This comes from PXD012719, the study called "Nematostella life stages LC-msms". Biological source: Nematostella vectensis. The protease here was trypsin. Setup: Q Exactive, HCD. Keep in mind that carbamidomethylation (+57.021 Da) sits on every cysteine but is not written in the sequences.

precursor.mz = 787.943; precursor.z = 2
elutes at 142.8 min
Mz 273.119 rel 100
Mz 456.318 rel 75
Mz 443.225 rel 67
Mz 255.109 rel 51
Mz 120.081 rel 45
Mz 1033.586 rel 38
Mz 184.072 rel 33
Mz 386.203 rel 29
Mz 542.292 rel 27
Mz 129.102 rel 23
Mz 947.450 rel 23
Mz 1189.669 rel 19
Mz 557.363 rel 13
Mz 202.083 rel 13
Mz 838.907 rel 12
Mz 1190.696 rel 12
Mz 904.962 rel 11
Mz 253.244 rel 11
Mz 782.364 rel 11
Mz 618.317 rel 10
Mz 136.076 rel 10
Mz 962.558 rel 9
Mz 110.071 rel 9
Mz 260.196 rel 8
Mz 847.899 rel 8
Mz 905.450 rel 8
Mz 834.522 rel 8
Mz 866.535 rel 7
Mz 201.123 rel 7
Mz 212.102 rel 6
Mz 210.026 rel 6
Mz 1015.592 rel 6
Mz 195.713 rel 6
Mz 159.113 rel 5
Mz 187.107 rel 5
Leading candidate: [Carbamyl]-GTALGVAEYLTPVLK [strong]
Elemental formula: C72H119N17O22; Matched intensity: 73%; Bond coverage: 10 of 14; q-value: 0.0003; Protein: Ubiquitin-like-conjugating enzyme ATG3 (NEMVEDRAFT_v1g92892, A7RTE4); Measured neutral mass: 1573.871 Da
Labelled peaks:
Mz 273.119 rel 100 ann b3
Mz 456.318 rel 75 ann y4
Mz 443.225 rel 67 ann b5
Mz 255.109 rel 51 ann b3-H2O
Mz 120.081 rel 45 ann ?
Mz 1033.586 rel 38 ann y9
Mz 184.072 rel 33 ann b2-H2O
Mz 386.203 rel 29 ann b4
Mz 542.292 rel 27 ann b6
Mz 129.102 rel 23 ann y1-H2O
Mz 947.450 rel 23 ann ?
Mz 1189.669 rel 19 ann y11
Mz 557.363 rel 13 ann y5
Mz 202.083 rel 13 ann b2
Mz 838.907 rel 12 ann ?
Mz 1190.696 rel 12 ann ?
Mz 904.962 rel 11 ann ?
Mz 253.244 rel 11 ann ?
Mz 782.364 rel 11 ann ?
Mz 618.317 rel 10 ann ?
Mz 136.076 rel 10 ann Y immonium
Mz 962.558 rel 9 ann y8
Mz 110.071 rel 9 ann ?
Mz 260.196 rel 8 ann y2
Mz 847.899 rel 8 ann ?
Mz 905.450 rel 8 ann b9
Mz 834.522 rel 8 ann ?
Mz 866.535 rel 7 ann ?
Mz 201.123 rel 7 ann ?
Mz 212.102 rel 6 ann ?
Mz 210.026 rel 6 ann ?
Mz 1015.592 rel 6 ann y9-H2O
Mz 195.713 rel 6 ann ?
Mz 159.113 rel 5 ann ?
Mz 187.107 rel 5 ann ?